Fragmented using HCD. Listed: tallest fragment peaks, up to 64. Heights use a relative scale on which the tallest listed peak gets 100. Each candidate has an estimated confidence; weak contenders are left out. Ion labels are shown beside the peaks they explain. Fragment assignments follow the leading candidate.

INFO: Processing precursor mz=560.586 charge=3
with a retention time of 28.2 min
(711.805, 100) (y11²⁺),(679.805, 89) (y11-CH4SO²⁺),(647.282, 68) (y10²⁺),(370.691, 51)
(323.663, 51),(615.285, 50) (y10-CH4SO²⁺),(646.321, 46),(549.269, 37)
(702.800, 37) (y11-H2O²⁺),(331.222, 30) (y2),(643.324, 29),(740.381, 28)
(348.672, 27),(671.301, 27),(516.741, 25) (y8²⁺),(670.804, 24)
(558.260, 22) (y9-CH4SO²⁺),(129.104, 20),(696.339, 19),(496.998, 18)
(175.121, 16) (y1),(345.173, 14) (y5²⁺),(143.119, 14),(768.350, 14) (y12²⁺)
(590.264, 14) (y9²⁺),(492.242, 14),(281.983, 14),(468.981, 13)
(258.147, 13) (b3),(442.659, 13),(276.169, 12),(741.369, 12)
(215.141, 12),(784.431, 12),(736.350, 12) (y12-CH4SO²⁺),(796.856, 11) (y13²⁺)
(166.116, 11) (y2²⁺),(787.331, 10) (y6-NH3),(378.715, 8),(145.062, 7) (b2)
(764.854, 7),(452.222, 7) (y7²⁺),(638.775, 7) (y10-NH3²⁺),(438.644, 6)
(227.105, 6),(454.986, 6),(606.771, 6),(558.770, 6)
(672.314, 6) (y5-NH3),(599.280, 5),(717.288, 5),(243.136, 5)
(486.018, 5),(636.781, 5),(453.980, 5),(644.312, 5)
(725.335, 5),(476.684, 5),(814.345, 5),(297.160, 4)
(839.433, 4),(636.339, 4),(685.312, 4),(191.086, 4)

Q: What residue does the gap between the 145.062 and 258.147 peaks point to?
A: The separation is 113.085, consistent with leucine or isoleucine (L/I) at residue mass 113.084.

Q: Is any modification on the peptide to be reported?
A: Yes, the following: oxidation on M6.

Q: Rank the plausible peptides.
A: SGIENM(ox)EVDENDRR, high, 99%

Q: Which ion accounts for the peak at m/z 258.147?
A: Ion b3 is the peak at m/z 258.147: the first 3 residues (SGI), charge 1+.

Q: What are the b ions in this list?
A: b2 and b3.

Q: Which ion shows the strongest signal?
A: m/z 711.805: y11²⁺, the last 11 residues (ENMEVDENDRR), charge 2+.

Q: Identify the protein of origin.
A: Ubiquitin conjugation factor E4 B (UBE4B, O95155), residues 124 to 137.